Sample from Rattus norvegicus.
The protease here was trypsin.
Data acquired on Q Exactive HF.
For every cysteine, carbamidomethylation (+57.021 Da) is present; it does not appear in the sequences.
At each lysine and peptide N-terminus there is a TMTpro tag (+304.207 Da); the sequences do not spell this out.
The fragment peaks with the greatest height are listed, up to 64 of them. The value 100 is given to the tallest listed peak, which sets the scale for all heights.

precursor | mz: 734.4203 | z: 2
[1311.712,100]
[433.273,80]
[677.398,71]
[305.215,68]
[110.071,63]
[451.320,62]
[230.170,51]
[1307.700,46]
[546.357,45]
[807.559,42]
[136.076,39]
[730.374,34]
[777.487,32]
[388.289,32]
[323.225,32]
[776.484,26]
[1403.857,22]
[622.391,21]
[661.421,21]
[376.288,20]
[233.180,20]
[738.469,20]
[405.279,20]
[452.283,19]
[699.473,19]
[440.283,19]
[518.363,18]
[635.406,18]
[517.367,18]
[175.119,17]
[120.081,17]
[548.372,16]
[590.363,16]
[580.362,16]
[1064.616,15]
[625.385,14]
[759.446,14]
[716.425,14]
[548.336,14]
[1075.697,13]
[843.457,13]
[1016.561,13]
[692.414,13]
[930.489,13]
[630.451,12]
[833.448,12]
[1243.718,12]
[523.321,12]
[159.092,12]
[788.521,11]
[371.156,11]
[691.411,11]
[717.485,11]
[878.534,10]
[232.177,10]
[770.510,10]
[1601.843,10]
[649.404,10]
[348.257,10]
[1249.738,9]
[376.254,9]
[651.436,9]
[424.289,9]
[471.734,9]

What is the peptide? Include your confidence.
FYDLSSK
Probability: 95%

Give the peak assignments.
{"immonium F": 120.081, "immonium Y": 136.076, "whole tag": 305.215, "a1": 424.289, "y1": 451.320, "b1": 452.283, "y3": 625.385, "b3": 730.374, "y4": 738.469, "b4": 843.457, "b5": 930.489, "y6": 1016.561}